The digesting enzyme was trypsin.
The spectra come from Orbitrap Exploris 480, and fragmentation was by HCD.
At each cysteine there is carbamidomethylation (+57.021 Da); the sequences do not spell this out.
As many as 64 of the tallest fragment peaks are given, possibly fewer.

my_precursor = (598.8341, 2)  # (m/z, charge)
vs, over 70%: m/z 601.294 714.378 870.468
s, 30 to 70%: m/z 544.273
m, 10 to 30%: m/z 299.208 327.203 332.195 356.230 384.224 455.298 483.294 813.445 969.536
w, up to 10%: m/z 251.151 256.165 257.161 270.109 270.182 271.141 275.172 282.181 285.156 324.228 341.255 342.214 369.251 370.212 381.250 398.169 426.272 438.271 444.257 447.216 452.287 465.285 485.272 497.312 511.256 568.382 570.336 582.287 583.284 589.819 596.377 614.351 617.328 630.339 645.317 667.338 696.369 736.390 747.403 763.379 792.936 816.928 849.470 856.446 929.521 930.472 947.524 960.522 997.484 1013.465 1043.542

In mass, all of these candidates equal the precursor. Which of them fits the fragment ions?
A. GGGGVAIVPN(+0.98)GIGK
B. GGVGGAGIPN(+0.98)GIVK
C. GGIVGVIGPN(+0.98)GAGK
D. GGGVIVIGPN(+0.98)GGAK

Candidate C, GGIVGVIGPN(+0.98)GAGK. The counts of b and y ions that match are 0 for A, 1 for B, 14 for C and 11 for D.

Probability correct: 99%
Peak annotations:
275.172,y3
332.195,y4
447.216,y5
544.273,y6
601.294,y7
714.378,y8
813.445,y9
870.468,y10
969.536,y11
485.272,y11(2+)
327.203,b4
384.224,b5
483.294,b6
596.377,b7
257.161,y3-H2O
465.285,b6-H2O
299.208,a4
356.230,a5
455.298,a6
568.382,a7
256.165,int(VGV)
270.109,int(GPN(+0.98))
270.182,int(GIV)
369.251,int(IVGV)
398.169,int(PN(+0.98)GAG)